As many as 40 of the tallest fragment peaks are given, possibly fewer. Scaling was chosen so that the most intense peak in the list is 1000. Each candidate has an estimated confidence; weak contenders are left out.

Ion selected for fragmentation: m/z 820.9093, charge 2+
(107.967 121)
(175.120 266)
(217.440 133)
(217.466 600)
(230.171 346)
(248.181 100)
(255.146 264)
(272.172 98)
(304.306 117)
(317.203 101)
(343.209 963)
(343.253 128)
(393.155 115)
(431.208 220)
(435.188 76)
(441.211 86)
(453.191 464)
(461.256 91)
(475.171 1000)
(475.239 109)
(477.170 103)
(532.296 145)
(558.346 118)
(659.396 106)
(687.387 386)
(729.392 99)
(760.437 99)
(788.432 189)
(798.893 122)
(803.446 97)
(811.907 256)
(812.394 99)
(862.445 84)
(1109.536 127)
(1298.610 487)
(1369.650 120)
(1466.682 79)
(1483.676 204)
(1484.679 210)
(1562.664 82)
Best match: [TMT6plex]-SGSAGTTAGTYDAPR (confidence 0.99)
Chemical formula: C65[13C]4H110N19[15N]O26
Mass error: +2.2 ppm
Matched intensity: 42%
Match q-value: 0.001
Fragment ions:
(107.967 121) (?)
(175.120 266) (y1)
(217.440 133) (?)
(217.466 600) (?)
(230.171 346) (cleaved tag)
(248.181 100) (?)
(255.146 264) (y2-NH3)
(272.172 98) (y2)
(304.306 117) (?)
(317.203 101) (b1)
(343.209 963) (y3)
(343.253 128) (?)
(393.155 115) (?)
(431.208 220) (?)
(435.188 76) (?)
(441.211 86) (y4-NH3)
(453.191 464) (?)
(461.256 91) (b3)
(475.171 1000) (?)
(475.239 109) (?)
(477.170 103) (?)
(532.296 145) (b4)
(558.346 118) (?)
(659.396 106) (?)
(687.387 386) (?)
(729.392 99) (?)
(760.437 99) (?)
(788.432 189) (?)
(798.893 122) (?)
(803.446 97) (?)
(811.907 256) (precursor-H2O++)
(812.394 99) (precursor-NH3++)
(862.445 84) (b8)
(1109.536 127) (y11)
(1298.610 487) (b12)
(1369.650 120) (b13)
(1466.682 79) (b14)
(1483.676 204) (?)
(1484.679 210) (?)
(1562.664 82) (?)

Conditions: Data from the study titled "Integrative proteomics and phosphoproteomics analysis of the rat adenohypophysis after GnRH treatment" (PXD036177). The specimen is from Rattus norvegicus. Sample conditions: material: adenohypophysis; multiplexed conditions: negative control and GnRH (gonadorelin) treated. Cleavage enzyme: trypsin. Note that the data were acquired on Q Exactive HF with HCD fragmentation.